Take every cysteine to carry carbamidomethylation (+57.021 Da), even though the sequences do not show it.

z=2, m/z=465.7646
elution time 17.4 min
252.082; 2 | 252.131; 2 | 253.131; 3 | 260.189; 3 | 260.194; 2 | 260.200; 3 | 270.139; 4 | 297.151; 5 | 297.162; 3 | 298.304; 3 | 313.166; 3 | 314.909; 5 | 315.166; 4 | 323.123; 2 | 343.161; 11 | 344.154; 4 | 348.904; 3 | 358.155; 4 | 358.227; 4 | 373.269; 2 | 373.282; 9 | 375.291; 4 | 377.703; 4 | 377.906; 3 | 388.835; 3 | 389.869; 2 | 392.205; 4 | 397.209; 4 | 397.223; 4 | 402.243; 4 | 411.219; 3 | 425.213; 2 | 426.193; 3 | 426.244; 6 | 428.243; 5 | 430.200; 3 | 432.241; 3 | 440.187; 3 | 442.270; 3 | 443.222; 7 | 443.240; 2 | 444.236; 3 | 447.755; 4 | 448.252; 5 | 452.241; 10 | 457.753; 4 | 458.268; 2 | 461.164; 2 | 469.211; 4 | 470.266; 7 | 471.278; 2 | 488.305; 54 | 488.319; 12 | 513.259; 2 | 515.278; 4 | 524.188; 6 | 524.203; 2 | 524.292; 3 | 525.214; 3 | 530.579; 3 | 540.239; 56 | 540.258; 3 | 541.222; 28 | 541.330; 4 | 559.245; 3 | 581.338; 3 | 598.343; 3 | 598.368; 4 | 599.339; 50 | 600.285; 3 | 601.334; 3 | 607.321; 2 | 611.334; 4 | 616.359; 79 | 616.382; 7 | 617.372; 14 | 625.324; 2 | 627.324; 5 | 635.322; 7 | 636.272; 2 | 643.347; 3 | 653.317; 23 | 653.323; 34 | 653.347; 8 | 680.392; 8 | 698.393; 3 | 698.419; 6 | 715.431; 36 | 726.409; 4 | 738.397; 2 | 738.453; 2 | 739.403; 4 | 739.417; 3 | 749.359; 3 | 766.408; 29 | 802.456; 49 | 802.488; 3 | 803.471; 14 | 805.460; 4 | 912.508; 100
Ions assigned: y5 616.36, b5-H2O 540.24, y4 488.31, y5-NH3 599.34, y7 802.46, y6 715.43, b6-H2O 653.32, b7-H2O 766.41, b5-NH3 541.22, VQD internal 343.16, y3 373.28, b4 443.22, y6-NH3 698.42, b3-H2O 297.15, b3 315.17, y6 2+ 358.23, y5-H2O 598.34, b4-NH3 426.19, b4-H2O 425.21, y4-NH3 471.28, y2 260.19
Putative IDs:
1. QSVQDLLK (firm)
Error: -3.8 ppm
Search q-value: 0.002
Neutral mass: 929.515 Da
Specificity: one end was not made by the enzyme
Residues whose order the peaks leave open: L7-K8

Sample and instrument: Source organism: Caulobacter vibrioides. Recorded for this sample: material: whole cells (total protein fraction). Digestion enzyme: trypsin. Spectra were acquired on timsTOF Pro.